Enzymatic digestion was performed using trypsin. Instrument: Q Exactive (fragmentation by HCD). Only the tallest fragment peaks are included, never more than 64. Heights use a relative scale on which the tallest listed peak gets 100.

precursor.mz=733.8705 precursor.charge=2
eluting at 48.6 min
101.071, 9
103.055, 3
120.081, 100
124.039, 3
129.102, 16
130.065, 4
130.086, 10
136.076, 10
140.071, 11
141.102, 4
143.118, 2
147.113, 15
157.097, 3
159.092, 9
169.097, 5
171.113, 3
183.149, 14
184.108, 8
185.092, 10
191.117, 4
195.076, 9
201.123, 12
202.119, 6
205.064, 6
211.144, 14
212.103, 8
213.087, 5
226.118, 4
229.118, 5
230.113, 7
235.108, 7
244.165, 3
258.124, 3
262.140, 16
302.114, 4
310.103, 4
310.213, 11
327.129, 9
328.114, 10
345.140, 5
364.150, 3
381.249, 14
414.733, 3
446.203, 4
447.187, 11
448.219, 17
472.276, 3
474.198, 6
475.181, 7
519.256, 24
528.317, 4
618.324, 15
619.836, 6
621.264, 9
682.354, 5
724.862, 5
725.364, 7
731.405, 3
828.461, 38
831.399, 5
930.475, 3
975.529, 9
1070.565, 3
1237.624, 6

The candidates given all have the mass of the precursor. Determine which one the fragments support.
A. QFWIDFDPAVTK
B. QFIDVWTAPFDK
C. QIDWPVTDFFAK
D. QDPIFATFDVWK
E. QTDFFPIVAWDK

E. Matching b and y ions: 1 for A, 2 for B, 1 for C, 1 for D and 12 for E.

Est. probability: 99%
Labelled peaks: 101.071 a1 | 120.081 imm F | 129.102 y1-H2O | 130.086 y1-NH3 | 143.118 internal VA-CO | 147.113 y1 | 159.092 imm W | 171.113 internal VA | 183.149 internal PI-CO | 202.119 a2 | 211.144 internal PI | 212.103 b2-H2O | 213.087 b2-NH3 | 230.113 b2 | 258.124 internal AW | 262.140 y2 | 302.114 internal WD | 310.213 internal PIV | 327.129 b3-H2O | 328.114 b3-NH3 | 345.140 b3 | 364.150 internal TDF | 381.249 internal PIVA | 414.733 y7^2 | 448.219 y3 | 474.198 b4-H2O | 475.181 b4-NH3 | 519.256 y4 | 618.324 y5 | 621.264 b5-H2O | 682.354 internal PIVAWD | 724.862 prec-H2O^2 | 725.364 prec-H2O^2+i | 731.405 y6 | 828.461 y7 | 831.399 b7-H2O | 930.475 b8-H2O | 975.529 y8 | 1237.624 y10